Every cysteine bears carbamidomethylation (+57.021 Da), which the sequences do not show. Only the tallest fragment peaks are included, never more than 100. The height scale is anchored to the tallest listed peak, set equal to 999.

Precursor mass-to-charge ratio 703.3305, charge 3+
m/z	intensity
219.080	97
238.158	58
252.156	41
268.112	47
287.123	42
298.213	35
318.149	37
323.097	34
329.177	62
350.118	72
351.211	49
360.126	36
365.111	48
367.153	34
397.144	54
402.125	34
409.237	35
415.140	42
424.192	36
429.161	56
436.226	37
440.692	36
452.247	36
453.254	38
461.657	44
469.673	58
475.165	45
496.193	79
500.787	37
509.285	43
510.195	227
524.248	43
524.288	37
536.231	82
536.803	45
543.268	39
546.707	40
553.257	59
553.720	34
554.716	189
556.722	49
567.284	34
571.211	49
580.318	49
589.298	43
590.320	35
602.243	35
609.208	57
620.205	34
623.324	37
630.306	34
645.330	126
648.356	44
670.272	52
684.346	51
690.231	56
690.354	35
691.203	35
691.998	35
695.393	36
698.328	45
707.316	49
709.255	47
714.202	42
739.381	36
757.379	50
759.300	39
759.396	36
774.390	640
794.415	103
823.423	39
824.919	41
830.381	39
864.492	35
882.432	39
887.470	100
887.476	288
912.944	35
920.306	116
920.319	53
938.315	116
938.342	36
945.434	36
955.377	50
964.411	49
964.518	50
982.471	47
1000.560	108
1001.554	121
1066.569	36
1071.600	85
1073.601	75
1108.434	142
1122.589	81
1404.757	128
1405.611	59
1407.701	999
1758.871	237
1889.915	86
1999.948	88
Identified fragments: 452.25 is y4, 589.30 is y5 +H, 774.39 is y8 +AGG, 887.48 is y9 +I, 1000.56 is y10 +L, 500.79 is y10++, 1071.60 is y11 +A, 1758.87 is y17, 1889.92 is y18 +M, 219.08 is b2 +M(ox)A, 350.12 is b3 +M, 938.32 is b8, 1108.43 is b10 +VA, 1405.61 is b13 +LIA, 690.23 is b6-H2O, 691.20 is b6-NH3, 920.32 is b8-H2O, 298.21 is internal ALI, 475.17 is internal DEET
Likeliest peptide: M(ox)AMNDEETVALIAGGHTFGK
Probability: 95%
Modifications: oxidation on M1
Chemical formula: C89H142N24O31S2
Intensity explained: 30%
Cleavages seen: 10 of 19
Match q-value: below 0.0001
Protein: Catalase-peroxidase (katG, O31066)
Species: Caulobacter vibrioides
Neutral mass: 2106.970 Da
Residues the ladder does not order: M1-A2, N4-T8, T17-K20

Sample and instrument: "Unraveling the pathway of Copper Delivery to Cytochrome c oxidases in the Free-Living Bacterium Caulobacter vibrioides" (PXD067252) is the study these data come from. Origin (species): Caulobacter vibrioides NA1000. Recorded for this sample: strain: NA1000; material: whole cells. Protein cleavage by trypsin. The data come from timsTOF Pro.